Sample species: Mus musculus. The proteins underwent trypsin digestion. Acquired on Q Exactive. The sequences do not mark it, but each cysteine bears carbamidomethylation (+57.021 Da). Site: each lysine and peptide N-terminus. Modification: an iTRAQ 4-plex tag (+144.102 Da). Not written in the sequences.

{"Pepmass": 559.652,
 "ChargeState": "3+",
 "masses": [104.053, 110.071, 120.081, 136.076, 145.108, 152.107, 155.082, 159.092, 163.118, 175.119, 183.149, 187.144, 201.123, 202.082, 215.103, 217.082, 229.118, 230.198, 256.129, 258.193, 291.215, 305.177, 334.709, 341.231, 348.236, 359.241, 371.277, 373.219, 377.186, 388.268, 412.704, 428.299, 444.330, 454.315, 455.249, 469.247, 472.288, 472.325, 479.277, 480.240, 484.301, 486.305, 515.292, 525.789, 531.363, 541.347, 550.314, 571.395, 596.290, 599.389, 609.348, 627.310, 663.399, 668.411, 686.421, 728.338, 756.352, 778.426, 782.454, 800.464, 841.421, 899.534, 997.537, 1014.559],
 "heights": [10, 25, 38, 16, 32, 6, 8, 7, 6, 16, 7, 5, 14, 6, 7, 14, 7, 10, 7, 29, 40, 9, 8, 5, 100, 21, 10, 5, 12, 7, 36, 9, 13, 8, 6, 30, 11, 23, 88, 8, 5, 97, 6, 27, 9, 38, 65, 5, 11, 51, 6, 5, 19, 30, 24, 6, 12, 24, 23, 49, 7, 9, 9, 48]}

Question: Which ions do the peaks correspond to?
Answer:
y1 +K: 291.215
y2 +G: 348.236
y3 +M: 479.277
y4 +A: 550.314
y5 +L: 663.399
y6 +D: 778.426
b1 +I: 258.193
b2 +L: 371.277
b3 +D: 486.305
b4 +I: 599.389
b5 +S: 686.421
b6 +N: 800.464
b7 +V: 899.534
b8 +D: 1014.559
b5-H2O: 668.411
b6-H2O: 782.454
b8-NH3: 997.537
a1: 230.198
a4: 571.395
int. IS: 201.123
int. SN: 202.082
int. VD: 215.103
int. LD: 229.118
immonium M: 104.053
whole tag: 145.108

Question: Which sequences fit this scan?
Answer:
1. ILDISNVDLAMGK | 0.99

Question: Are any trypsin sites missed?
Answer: No, none.